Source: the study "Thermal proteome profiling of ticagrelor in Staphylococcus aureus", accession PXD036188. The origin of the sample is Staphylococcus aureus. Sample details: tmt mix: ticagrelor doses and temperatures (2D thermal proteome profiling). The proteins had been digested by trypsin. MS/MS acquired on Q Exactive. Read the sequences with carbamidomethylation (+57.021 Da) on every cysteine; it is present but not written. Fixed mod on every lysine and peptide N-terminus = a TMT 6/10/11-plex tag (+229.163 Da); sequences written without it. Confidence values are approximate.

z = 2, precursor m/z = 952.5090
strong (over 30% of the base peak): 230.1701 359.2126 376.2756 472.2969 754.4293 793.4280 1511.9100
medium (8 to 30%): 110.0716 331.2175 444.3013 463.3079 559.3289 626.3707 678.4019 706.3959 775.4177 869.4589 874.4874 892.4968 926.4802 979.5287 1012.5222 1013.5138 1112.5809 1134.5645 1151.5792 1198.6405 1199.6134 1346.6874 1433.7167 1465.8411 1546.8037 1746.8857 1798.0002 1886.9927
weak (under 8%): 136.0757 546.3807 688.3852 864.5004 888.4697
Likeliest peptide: EISFSVSGNGAYSK [confident, 99%]
Chemical formula: C79[13C]8H136N18[15N]2O27
Calculated monoisotopic mass: 1903.0093 Da
Mass error: -3.1 ppm
Share of listed intensity explained: 62%
Backbone bonds with an ion: 11 of 13
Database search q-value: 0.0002
Taxon: Staphylococcus aureus
Order not fixed by the main ion series: G8-N9, G10-A11
Identified fragments:
ion	m/z
whole tag	230.1701
y5	754.4293
b1	359.2126
y1	376.2756
b2	472.2969
b5	793.4280
b3	559.3289
y2	463.3079
a1	331.2175
b4	706.3959
y3	626.3707
b6	892.4968
a2	444.3013
a4	678.4019
b5-H2O	775.4177
b6-H2O	874.4874
y8	1012.5222
b7	979.5287
a6	864.5004
Y immonium	136.0757
b4-H2O	688.3852